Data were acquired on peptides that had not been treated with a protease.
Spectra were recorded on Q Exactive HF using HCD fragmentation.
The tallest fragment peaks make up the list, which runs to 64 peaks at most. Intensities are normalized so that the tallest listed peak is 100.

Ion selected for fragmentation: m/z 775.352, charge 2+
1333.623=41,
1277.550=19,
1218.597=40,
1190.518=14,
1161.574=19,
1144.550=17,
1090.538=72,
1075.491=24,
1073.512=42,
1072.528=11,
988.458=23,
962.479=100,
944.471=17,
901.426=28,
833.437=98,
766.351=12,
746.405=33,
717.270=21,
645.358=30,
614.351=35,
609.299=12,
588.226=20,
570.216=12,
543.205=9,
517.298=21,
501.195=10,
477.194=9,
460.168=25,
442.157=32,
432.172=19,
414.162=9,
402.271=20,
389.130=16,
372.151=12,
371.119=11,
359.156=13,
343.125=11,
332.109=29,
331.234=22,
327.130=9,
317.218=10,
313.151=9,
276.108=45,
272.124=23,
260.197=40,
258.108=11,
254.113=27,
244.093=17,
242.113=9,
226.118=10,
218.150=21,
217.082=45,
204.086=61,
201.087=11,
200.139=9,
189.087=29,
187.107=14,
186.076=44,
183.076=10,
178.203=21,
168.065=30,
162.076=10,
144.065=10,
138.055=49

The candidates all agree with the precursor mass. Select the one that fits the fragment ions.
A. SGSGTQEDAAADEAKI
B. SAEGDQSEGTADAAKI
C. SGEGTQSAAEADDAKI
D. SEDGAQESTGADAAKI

The peptide is SEDGAQESTGADAAKI (D). Match counts for b and y ions: 2 for A, 9 for B, 3 for C and 18 for D.

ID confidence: 99%
Assigned peaks: 189.087 = a2, 200.139 = internal AK, 217.082 = b2, 244.093 = internal DGA, 258.108 = internal QE, 260.197 = y2, 331.234 = y3, 332.109 = b3, 371.119 = b4-H2O, 372.151 = internal DGAQ, 389.130 = b4, 402.271 = y4, 432.172 = a5, 442.157 = b5-H2O, 460.168 = b5, 517.298 = y5, 570.216 = b6-H2O, 588.226 = b6, 645.358 = y7, 717.270 = b7, 746.405 = y8, 766.351 = prec-H2O++, 833.437 = y9, 944.471 = y10-H2O, 962.479 = y10, 1072.528 = y11-H2O, 1073.512 = y11-NH3, 1090.538 = y11, 1144.550 = y12-NH3, 1161.574 = y12, 1218.597 = y13, 1333.623 = y14